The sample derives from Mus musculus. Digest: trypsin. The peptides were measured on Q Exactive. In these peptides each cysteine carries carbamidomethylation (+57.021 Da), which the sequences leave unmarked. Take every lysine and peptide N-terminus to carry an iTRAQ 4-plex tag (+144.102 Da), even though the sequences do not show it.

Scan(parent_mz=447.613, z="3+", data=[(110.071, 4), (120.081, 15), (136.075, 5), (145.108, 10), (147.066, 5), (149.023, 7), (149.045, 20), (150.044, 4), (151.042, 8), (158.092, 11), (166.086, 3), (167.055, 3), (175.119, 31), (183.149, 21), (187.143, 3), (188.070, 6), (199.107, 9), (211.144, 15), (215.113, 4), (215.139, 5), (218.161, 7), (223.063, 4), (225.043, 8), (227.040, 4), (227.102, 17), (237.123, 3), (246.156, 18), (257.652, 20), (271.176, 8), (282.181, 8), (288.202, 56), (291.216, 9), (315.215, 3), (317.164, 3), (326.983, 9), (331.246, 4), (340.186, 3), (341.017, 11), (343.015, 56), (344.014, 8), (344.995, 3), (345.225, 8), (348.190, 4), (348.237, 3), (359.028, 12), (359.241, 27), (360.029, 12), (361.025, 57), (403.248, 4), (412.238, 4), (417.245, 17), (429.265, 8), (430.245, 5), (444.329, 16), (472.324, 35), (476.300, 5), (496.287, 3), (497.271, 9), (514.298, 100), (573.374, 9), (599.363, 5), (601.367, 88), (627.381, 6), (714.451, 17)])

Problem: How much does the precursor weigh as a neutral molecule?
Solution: The calculation (m/z − 1.00728) × 3 returns 1339.817 Da.

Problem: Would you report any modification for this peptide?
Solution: None to report.

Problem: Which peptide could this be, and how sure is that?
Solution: TLLELIPELR, probability 99%

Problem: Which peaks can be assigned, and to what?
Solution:
145.108: cleaved tag
158.092: y1-NH3
175.119: y1
183.149: internal-IP-CO
199.107: internal-PE-CO
211.144: internal-IP
218.161: a1
227.102: internal-PE
246.156: b1
257.652: y4(2+)
271.176: y2-NH3
288.202: y2
331.246: a2
340.186: internal-IPE
359.241: b2
417.245: y3
444.329: a3
472.324: b3
496.287: y4-H2O
497.271: y4-NH3
514.298: y4
573.374: a4
601.367: b4
627.381: y5
714.451: b5